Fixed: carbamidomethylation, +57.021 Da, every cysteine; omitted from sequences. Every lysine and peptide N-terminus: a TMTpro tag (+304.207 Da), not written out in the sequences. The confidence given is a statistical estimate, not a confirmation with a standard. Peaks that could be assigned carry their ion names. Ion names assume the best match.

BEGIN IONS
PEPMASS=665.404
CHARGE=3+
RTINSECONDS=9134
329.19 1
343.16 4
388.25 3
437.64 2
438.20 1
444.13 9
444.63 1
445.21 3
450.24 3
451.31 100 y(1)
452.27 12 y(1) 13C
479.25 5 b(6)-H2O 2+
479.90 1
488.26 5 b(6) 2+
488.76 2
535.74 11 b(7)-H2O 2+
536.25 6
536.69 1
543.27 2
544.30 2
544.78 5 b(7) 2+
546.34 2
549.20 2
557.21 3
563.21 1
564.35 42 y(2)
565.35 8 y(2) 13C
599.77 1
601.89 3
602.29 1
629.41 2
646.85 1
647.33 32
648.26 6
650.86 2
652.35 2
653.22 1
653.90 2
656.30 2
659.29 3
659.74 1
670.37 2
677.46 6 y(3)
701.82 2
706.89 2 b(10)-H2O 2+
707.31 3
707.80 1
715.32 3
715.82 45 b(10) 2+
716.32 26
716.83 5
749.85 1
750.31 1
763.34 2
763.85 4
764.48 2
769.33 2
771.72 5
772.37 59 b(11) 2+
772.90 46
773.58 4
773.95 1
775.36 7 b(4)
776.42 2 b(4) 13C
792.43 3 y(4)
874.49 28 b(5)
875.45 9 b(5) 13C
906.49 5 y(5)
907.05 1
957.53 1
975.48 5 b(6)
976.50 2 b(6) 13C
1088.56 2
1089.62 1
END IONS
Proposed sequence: EDILVTLNDLIK
Match probability: 99%
Close rivals: -
Chemical formula: C78[13C]14H158N16[15N]4O27; Calculated monoisotopic mass: 1993.1956 Da; Share of listed intensity explained: 61%; Bond coverage: 8 of 11; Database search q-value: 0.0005; Source protein: Cytoskeleton-associated protein 2 (CKAP2, Q8WWK9); Protein positions: 441-452; Species: Homo sapiens; Measured neutral mass: 1993.190 Da; Order not shown by the fragments: E1-L4

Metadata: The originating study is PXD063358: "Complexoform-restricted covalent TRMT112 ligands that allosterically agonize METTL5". The sample derives from Homo sapiens. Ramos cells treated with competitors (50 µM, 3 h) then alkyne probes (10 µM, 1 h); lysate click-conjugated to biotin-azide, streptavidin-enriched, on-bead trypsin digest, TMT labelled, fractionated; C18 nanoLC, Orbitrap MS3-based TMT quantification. Proteins were proteolysed with trypsin. Fragmentation was carried out by CID. Fragments were measured at unit resolution, so match them within 0.5 m/z.